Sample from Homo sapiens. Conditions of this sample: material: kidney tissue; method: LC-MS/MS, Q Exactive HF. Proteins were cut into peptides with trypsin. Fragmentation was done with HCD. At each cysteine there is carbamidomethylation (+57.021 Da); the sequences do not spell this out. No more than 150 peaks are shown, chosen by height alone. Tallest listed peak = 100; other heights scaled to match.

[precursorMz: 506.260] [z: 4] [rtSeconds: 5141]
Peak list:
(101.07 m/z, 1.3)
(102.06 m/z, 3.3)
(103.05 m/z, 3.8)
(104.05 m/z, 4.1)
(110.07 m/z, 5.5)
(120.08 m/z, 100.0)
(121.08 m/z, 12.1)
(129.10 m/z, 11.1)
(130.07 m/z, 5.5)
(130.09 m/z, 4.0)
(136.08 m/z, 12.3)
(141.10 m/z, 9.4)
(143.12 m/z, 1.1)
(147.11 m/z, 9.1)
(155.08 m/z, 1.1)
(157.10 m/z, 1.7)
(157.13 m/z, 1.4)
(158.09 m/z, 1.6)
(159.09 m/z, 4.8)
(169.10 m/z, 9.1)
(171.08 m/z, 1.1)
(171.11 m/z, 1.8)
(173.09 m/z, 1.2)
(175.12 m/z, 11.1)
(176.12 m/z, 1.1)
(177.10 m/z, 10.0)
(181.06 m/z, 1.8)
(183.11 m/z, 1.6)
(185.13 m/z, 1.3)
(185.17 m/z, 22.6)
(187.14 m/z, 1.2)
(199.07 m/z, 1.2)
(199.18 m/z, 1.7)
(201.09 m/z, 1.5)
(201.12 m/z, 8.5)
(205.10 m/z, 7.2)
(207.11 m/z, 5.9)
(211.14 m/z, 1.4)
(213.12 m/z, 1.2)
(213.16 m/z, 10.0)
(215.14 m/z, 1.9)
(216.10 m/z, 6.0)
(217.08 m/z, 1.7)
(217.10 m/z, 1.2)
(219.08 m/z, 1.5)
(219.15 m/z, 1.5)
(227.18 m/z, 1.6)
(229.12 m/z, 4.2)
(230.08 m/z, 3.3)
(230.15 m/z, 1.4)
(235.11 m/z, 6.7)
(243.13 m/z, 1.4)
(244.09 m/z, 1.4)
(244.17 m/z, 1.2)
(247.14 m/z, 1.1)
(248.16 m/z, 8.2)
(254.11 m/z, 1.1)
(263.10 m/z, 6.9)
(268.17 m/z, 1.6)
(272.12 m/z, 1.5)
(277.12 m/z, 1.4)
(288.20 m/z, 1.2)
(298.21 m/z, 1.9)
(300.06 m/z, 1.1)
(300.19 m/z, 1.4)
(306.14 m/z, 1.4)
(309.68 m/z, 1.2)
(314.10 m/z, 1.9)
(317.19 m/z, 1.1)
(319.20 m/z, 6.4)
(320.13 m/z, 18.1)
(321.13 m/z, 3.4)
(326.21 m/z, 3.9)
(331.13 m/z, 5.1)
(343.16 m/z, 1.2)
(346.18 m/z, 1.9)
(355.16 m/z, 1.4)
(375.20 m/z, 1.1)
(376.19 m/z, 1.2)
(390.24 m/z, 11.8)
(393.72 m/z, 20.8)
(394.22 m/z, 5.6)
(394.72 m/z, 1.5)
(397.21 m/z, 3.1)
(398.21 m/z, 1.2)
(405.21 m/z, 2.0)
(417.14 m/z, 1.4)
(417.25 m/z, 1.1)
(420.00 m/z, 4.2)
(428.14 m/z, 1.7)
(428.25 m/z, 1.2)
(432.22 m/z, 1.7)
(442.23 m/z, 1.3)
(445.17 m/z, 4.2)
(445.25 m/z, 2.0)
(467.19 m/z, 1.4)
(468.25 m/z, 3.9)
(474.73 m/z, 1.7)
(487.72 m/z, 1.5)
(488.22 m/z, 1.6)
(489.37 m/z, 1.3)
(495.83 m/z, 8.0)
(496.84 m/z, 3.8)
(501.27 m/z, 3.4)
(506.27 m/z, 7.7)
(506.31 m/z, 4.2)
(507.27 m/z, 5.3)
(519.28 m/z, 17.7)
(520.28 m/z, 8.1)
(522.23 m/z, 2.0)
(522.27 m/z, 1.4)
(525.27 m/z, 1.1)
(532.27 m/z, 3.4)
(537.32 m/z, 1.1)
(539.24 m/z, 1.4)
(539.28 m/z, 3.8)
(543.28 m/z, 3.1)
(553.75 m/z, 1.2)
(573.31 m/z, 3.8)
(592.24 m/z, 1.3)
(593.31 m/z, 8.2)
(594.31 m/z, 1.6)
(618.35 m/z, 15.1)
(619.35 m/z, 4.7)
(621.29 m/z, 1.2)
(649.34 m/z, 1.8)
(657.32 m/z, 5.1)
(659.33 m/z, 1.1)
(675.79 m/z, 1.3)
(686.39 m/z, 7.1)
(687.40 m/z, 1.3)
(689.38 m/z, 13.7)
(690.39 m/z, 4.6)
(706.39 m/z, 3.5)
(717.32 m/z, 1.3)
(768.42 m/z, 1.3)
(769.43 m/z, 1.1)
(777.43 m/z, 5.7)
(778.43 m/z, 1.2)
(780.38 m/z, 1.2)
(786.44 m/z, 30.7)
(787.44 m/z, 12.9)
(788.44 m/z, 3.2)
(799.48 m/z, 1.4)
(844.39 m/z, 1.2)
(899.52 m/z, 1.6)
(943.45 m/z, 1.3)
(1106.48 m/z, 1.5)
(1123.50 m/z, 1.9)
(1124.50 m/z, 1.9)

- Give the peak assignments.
  y1: 147.11
y2: 248.16
y3: 319.20
y4: 390.24
y5: 519.28
y6: 618.35
y6++: 309.68
y7: 689.38
y8: 786.44
y8++: 393.72
y9: 899.52
b2: 213.16
b3: 300.19
b4: 428.25
b5: 543.28
b6: 657.32
b10: 1123.50
y1-H2O: 129.10
y1-NH3: 130.09
y2-H2O: 230.15
y5-H2O: 501.27
y8-H2O: 768.42
b5-H2O: 525.27
b8-NH3: 844.39
b10-NH3: 1106.48
a2: 185.17
int. PA-CO: 141.10
int. AV-CO: 143.12
int. AT-H2O: 155.08
int. PA: 169.10
int. AV: 171.11
int. AT: 173.09
int. FG-CO: 177.10
int. EA: 201.09
int. DL-CO: 201.12
int. FG: 205.10
int. LP: 211.14
int. SQ: 216.10
int. DL: 229.12
int. DN: 230.08
int. FD-CO: 235.11
int. QD: 244.09
int. EAA-H2O: 254.11
int. FD: 263.10
int. PAV: 268.17
int. EAA: 272.12
int. GFD: 320.13
int. SQD: 331.13
int. FDL: 376.19
int. DLPA: 397.21
int. SQDN: 445.17
int. FGFD: 467.19
int. PAVEA: 468.25
int. PAVEAA: 539.28
imm Q: 101.07
imm E: 102.06
imm F: 120.08
imm F iso1: 121.08
int. GFD iso1: 321.13
y8++ iso1: 394.22
y8++ iso2: 394.72
int. DLPA iso1: 398.21
y5 iso1: 520.28
y6 iso1: 619.35
y7 iso1: 690.39
y8-H2O iso1: 769.43
y8 iso1: 787.44
y8 iso2: 788.44
b10 iso1: 1124.50

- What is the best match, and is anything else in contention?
  LVSQDNFGFDLPAVEAATK
Reliability: very strong